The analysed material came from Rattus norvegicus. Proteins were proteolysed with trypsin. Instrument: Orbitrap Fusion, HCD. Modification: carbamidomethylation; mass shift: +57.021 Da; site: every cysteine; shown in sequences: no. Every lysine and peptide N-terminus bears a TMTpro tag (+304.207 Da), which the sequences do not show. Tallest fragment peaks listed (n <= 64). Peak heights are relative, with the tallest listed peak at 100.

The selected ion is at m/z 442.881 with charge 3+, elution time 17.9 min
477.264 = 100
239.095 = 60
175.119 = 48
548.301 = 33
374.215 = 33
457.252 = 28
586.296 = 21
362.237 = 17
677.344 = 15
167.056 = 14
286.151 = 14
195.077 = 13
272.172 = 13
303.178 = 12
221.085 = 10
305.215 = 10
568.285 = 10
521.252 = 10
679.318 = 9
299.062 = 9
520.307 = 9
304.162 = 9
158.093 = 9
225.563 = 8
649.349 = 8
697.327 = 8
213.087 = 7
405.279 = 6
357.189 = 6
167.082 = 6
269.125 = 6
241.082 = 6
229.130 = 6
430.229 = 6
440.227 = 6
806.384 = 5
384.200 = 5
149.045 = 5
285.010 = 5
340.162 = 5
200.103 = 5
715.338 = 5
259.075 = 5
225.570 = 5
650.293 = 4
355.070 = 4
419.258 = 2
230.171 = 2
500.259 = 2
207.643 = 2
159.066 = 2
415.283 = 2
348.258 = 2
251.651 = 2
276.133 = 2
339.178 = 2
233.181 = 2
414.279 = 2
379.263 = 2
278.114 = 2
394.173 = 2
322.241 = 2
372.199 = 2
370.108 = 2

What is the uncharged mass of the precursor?
Mass (neutral) 1325.621 Da, computed as (m/z − 1.00728) × 3.

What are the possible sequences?
1) GDAEEM[Oxidation]AQR (99%)

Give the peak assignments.
477.264 -> b2, 175.119 -> y1, 548.301 -> b3, 374.215 -> y3, 457.252 -> y4-64, 586.296 -> y5-64, 362.237 -> b1, 677.344 -> b4, 286.151 -> y2-17, 303.178 -> y2, 305.215 -> cleaved tag, 521.252 -> y4, 520.307 -> a3, 158.093 -> y1-17, 649.349 -> a4, 357.189 -> y3-17, 806.384 -> b5, 200.103 -> internal AQ, 715.338 -> y6-64, 650.293 -> y5

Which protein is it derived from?
Erythrocyte membrane protein band 4.1-like 2 (Epb41l2, A0A0G2K162), residues 127 to 135.

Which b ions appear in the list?
b1, b2, b3, b4 and b5.

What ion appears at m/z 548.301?
m/z 548.301, ion b3, the first 3 residues (GDA), charge 1+.